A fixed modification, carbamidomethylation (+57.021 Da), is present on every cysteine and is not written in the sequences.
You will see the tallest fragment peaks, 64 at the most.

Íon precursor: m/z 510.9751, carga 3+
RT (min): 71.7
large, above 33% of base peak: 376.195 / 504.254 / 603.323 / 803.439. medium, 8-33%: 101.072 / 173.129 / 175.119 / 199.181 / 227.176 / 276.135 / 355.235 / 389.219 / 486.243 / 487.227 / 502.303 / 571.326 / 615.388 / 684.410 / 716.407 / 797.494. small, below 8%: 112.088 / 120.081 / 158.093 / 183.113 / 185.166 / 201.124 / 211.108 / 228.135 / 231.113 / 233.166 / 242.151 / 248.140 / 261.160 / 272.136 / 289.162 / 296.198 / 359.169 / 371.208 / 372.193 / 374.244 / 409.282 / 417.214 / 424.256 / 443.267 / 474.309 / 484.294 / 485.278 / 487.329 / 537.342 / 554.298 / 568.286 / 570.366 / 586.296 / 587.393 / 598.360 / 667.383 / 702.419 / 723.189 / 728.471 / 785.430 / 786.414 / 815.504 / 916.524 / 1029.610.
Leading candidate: LIQFLISLVQSNR
Confidence: 0.99
Modifications: none
Elemental formula: C70H119N19O19
Precursor mass error: +6.9 ppm
Organism: Homo sapiens
Measured neutral mass: 1529.903 Da
Annotation:
175.119,y1
289.162,y2
376.195,y3
504.254,y4
603.323,y5
716.407,y6
803.439,y7
916.524,y8
1029.610,y9
227.176,b2
355.235,b3
502.303,b4
615.388,b5
728.471,b6
815.504,b7
158.093,y1-NH3
272.136,y2-NH3
359.169,y3-NH3
486.243,y4-H2O
487.227,y4-NH3
586.296,y5-NH3
785.430,y7-H2O
786.414,y7-NH3
484.294,b4-H2O
485.278,b4-NH3
598.360,b5-NH3
797.494,b7-H2O
199.181,a2
474.309,a4
587.393,a5
173.129,int. IS-CO
183.113,int. IS-H2O
201.124,int. IS
228.135,int. VQ
233.166,int. FL-CO
242.151,int. IQ
248.140,int. QF-CO
261.160,int. FL
276.135,int. QF
374.244,int. FLI
389.219,int. IQF
101.072,immonium Q
112.088,immonium R-NH3
120.081,immonium F

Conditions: The sample was prepared from Homo sapiens. Conditions of this sample: strain: U2OS; material: cells; method: Q Exactive HF; fraction: F6. Digest: trypsin. The fragmentation method was HCD.